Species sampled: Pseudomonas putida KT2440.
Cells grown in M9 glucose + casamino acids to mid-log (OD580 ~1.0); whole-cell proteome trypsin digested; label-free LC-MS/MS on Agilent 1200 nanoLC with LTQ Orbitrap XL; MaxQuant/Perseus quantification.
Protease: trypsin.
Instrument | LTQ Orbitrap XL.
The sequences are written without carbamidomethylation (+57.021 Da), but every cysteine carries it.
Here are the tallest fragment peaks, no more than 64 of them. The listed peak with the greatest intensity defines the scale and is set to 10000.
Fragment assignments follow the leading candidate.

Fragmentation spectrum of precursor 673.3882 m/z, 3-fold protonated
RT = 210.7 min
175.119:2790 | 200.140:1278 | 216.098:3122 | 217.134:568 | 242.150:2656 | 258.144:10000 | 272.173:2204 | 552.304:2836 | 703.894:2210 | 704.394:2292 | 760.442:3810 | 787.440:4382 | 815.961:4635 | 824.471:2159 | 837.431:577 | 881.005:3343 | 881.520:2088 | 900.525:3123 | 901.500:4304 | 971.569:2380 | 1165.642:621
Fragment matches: 175.119: y1+ +R, 787.440: y8+, 900.525: y9+ +L, 971.569: y10+ +A, 1165.642: y12+ +GH, 703.894: y14++ +LQ, 760.442: y15++ +L, 824.471: y16++ +Q, 881.005: y17++ +L, 258.144: b3+ +SGL, 815.961: y16-NH3++, 216.098: internal-QS, 242.150: internal-LQ, 704.394: y14++ isotope
Peptide call: SGLLQLLQGHALGAQSLVGR
Assignment confidence: probable, 90%
Modified residues: none; Monoisotopic mass: 2017.1433 Da; Precursor error: -0.2 ppm; Backbone bonds with an ion: 9 of 19; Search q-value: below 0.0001; Taxon: Pseudomonas putida; Order not fixed by the main ion series: S1-L3, L7-Q8, G9-H10, G13-G19